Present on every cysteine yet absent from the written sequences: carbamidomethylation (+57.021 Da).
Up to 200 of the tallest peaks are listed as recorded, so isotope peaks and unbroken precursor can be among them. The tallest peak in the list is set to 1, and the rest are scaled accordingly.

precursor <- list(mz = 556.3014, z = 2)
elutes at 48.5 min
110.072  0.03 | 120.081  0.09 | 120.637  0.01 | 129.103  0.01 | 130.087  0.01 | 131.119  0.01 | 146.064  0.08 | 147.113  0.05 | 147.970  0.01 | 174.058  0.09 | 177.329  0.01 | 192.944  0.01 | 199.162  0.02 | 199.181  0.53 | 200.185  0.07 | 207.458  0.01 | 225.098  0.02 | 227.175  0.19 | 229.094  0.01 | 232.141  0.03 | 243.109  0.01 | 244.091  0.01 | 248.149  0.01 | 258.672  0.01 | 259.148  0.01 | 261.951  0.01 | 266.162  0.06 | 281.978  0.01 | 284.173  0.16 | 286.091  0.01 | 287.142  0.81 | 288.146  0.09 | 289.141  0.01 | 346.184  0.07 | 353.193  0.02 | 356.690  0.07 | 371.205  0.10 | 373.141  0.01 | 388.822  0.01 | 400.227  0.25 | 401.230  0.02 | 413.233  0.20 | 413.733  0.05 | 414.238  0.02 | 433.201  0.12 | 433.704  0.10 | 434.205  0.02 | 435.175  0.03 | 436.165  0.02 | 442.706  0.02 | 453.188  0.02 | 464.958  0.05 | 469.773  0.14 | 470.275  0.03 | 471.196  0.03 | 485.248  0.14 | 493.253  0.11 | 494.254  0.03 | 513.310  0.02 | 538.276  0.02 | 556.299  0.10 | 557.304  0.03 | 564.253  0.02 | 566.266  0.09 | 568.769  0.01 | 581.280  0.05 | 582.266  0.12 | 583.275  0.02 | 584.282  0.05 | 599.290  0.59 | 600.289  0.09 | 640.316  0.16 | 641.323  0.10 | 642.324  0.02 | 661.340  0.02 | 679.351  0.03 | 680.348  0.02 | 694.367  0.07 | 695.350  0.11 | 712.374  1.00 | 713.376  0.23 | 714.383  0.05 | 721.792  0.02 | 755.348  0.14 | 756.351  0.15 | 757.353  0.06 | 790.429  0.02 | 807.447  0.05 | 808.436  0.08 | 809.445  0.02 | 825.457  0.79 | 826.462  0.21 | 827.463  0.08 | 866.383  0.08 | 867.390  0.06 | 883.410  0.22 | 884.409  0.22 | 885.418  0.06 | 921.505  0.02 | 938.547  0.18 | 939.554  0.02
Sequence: [+42.0106]-MILLNNSHK
Probability correct: 99%
Alternatives: none
Monoisotopic mass: 1110.5856 Da
Precursor error: +2.4 ppm
Share of listed intensity explained: 74%
Bond coverage: 8 of 8
Source protein: Glycine N-acyltransferase-like protein 1 (GLYATL1, Q969I3)
Observed mass: 1110.588 Da
Annotation: [(110.07, "immonium H"), (129.10, "y_1-18"), (130.09, "y_1-17"), (146.06, "a_1"), (147.11, "y_1"), (174.06, "b_1"), (199.18, "int(IL-28)"), (200.19, "int(IL-28) isotope"), (225.10, "int(SH)"), (227.18, "int(IL)"), (229.09, "int(NN)"), (259.15, "a_2"), (266.16, "y_2-18"), (284.17, "y_2"), (287.14, "b_2"), (288.15, "b_2 isotope"), (353.19, "y_3-18"), (356.69, "y_6(2+)"), (371.21, "y_3"), (400.23, "b_3"), (401.23, "b_3 isotope"), (413.23, "y_7(2+)"), (413.73, "y_7(2+) isotope"), (414.24, "y_7(2+) 2nd isotope"), (469.77, "y_8(2+)"), (470.28, "y_8(2+) isotope"), (485.25, "y_4"), (513.31, "b_4"), (556.30, "parent(2+)"), (581.28, "y_5-18"), (582.27, "y_5-17"), (583.28, "y_5-17 isotope"), (599.29, "y_5"), (600.29, "y_5 isotope"), (694.37, "y_6-18"), (695.35, "y_6-17"), (712.37, "y_6"), (713.38, "y_6 isotope"), (714.38, "y_6 2nd isotope"), (807.45, "y_7-18"), (808.44, "y_7-17"), (809.45, "y_7-17 isotope"), (825.46, "y_7"), (826.46, "y_7 isotope"), (827.46, "y_7 2nd isotope"), (938.55, "y_8"), (939.55, "y_8 isotope")]

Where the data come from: Species sampled: Homo sapiens. Digested with trypsin. Method used for fragmentation: HCD.